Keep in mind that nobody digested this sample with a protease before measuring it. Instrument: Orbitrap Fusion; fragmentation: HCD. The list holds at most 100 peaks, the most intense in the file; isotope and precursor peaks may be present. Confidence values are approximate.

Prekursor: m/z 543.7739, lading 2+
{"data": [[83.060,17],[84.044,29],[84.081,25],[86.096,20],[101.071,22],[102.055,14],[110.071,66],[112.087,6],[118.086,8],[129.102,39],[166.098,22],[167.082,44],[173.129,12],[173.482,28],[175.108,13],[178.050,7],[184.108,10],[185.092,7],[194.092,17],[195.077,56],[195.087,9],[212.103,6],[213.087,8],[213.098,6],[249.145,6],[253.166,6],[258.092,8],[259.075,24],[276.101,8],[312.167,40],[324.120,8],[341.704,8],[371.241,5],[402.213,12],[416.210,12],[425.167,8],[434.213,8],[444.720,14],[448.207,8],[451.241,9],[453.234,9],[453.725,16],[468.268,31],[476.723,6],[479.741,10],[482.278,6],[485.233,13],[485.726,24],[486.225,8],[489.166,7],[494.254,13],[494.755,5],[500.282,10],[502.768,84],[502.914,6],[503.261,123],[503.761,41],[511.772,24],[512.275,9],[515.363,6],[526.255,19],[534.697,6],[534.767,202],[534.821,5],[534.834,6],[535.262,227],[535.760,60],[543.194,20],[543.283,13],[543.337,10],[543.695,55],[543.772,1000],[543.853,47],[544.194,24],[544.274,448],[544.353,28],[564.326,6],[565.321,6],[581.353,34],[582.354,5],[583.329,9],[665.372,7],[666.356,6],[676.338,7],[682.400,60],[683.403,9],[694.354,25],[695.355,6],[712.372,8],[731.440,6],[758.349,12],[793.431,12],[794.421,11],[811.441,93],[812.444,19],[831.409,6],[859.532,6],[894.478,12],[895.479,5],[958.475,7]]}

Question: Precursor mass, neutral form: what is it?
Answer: 1085.533 Da, found by subtracting 1.00728 from the m/z and multiplying the difference by 2.

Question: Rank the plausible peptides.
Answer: QM(+15.99)ETIRHGV, probability 99%

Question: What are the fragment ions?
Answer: 84.044 [E-H2O immonium] | 86.096 [L/I immonium] | 101.071 [a1] | 102.055 [E immonium] | 110.071 [H immonium] | 112.087 [R-NH3 immonium] | 118.086 [y1] | 175.108 [y2] | 195.087 [int. HG] | 212.103 [b2-CH4SO] | 258.092 [b2-H2O] | 259.075 [b2-NH3] | 276.101 [b2] | 312.167 [y3] | 341.704 [y6²⁺] | 371.241 [int. TIR] | 448.207 [b7-NH3²⁺] | 451.241 [y4-NH3] | 468.268 [y4] | 476.723 [b8-NH3²⁺] | 479.741 [y8²⁺] | 485.233 [b8²⁺] | 489.166 [b4-NH3] | 500.282 [int. ETIR] | 511.772 [precursor-CH4SO²⁺] | 512.275 [precursor-CH4SO²⁺ iso1] | 534.767 [precursor-H2O²⁺] | 535.262 [precursor-NH3²⁺] | 535.760 [precursor-NH3²⁺ iso1] | 543.772 [precursor²⁺] | 544.274 [precursor²⁺ iso1] | 564.326 [y5-NH3] | 581.353 [y5] | 582.354 [y5 iso1] | 665.372 [y6-NH3] | 682.400 [y6] | 683.403 [y6 iso1] | 758.349 [b6-NH3] | 793.431 [y7-H2O] | 794.421 [y7-NH3] | 811.441 [y7] | 812.444 [y7 iso1] | 894.478 [y8-CH4SO] | 895.479 [y8-CH4SO iso1] | 958.475 [y8]

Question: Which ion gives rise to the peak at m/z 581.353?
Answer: m/z 581.353 is labelled y5, which refers to the last 5 residues (IRHGV), charge 1+.

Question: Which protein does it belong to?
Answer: Probable ATP-dependent RNA helicase DDX41 (DDX41, Q9UJV9), residues 306 to 314.

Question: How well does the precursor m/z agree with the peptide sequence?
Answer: theoretical_mz=543.7717; error=+4.1 ppm.

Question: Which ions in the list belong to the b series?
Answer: b2 and b8.